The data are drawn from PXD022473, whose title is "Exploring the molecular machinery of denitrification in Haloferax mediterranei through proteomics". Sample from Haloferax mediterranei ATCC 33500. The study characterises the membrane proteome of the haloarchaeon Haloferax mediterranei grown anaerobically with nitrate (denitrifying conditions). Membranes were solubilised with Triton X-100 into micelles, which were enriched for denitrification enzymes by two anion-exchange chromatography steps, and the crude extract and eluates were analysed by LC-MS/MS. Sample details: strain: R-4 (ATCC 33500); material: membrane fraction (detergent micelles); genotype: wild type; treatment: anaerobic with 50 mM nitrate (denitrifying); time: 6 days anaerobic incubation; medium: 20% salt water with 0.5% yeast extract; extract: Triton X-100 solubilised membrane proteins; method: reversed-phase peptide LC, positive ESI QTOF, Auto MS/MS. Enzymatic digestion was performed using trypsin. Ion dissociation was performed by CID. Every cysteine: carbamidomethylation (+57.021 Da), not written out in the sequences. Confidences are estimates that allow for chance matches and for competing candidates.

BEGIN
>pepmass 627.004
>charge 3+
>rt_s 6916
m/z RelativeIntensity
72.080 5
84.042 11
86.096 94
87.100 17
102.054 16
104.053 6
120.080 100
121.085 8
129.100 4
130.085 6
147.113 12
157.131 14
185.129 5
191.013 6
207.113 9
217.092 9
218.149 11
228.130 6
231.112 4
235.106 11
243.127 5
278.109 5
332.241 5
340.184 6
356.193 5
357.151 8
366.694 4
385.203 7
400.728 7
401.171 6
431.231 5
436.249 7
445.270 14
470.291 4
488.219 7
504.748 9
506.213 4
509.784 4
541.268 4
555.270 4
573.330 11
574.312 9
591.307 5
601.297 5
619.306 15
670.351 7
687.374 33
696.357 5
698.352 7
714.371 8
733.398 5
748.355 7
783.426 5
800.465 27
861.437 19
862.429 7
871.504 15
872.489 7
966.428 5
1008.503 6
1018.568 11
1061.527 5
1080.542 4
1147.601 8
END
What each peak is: y1 = 147.113; y2 = 218.149; y4 = 445.270; y5 = 573.330; y6 = 687.374; y7 = 800.465; y7^2 = 400.728; y8 = 871.504; y8^2 = 436.249; y9 = 1018.568; y9^2 = 509.784; y10 = 1147.601; y10^2 = 574.312; b2 = 235.106; b6 = 619.306; b8 = 861.437; b9 = 1008.503; y1-NH3 = 130.085; y6-NH3 = 670.351; y7-NH3 = 783.426; b5-H2O = 488.219; b6-H2O = 601.297; b7-H2O = 714.371; b10-H2O = 1061.527; a2 = 207.113; a6 = 591.307; AL internal = 185.129; LNQ internal = 356.193; NQN internal = 357.151; immonium V = 72.080; immonium L/I = 86.096; immonium E = 102.054; immonium F = 120.080; immonium L/I isotope = 87.100; immonium F isotope = 121.085
Proposed sequence: FSGVDLIEFALNQNLAK (confidence 0.99)
Cleavages seen: 11 of 16; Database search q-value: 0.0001; Protein match: A-type ATP synthase subunit C (atpC, I3R1C9); Position in protein: 60-76; Organism: Haloferax mediterranei; Neutral mass: 1877.990 Da